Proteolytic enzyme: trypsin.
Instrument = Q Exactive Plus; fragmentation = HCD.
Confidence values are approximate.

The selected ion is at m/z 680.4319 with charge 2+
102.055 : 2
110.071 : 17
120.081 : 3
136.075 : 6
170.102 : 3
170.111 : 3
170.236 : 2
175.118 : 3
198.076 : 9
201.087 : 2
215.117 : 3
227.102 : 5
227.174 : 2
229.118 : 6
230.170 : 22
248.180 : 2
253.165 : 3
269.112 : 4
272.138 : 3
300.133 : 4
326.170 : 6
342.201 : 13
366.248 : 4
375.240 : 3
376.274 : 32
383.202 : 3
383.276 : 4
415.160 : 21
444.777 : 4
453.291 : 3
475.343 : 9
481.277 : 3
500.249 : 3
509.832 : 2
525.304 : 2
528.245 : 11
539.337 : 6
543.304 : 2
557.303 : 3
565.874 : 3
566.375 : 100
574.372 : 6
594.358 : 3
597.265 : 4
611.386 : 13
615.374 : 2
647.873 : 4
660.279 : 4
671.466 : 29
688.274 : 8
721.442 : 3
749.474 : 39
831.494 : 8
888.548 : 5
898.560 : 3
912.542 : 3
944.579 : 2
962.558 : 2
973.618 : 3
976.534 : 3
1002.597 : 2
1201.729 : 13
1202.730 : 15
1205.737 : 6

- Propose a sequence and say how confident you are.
  LDLLRPIYK[+229.1629], probability 99%

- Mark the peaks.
  y7^2 at 566.375, y4 at 749.474, y1 at 376.274, tag ion at 230.170, b3 at 342.201, b5 at 611.386, immonium Y at 136.075, y2 at 539.337, b2 at 229.118, y5-NH3 at 888.548, internal LLR at 383.276, y5-NH3^2 at 444.777, y4^2 at 375.240, y5^2 at 453.291, b5-NH3 at 594.358, y8-NH3^2 at 615.374, internal LL at 227.174, y6^2 at 509.832